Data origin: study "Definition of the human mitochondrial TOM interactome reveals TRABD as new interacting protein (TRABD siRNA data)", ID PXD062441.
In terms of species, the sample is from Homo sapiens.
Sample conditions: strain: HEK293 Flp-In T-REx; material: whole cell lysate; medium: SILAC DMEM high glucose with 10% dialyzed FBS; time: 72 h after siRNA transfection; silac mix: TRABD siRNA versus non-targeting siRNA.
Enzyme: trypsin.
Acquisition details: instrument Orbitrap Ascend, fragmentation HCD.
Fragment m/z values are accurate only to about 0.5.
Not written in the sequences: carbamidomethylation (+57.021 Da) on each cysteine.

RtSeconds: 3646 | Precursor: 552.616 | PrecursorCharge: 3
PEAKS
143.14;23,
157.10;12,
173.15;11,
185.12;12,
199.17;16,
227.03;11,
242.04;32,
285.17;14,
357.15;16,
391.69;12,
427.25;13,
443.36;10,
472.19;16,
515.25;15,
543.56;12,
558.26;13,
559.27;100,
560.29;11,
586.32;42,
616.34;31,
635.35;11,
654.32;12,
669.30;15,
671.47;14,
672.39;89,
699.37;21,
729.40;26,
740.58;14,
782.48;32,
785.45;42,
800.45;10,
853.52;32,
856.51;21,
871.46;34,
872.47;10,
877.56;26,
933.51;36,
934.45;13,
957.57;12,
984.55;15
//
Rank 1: FHTEALTALLSDDSK[Label:13C(6)15N(2)], 99%
PTMs: a heavy SILAC label on K15
Explained intensity: 63%
Taxon: Homo sapiens
Stretches of unproven order: F1-H2, T3-E4, S14-K15
Peak assignments: b2++ 143.14, y2+ 242.04, b2+ 285.17, y3+ 357.15, b7-H2O++ 391.69, b8-H2O++ 427.25, y4+ 472.19, b4+ 515.25, a5+ 558.26, y5+ 559.27, y5+ isotope 560.29, b5+ 586.32, y6-H2O+ 654.32, y6+ 672.39, b6+ 699.37, y7+ 785.45, b7+ 800.45, y8+ 856.51, b8+ 871.46, b8+ isotope 872.47, y9+ 957.57, b9+ 984.55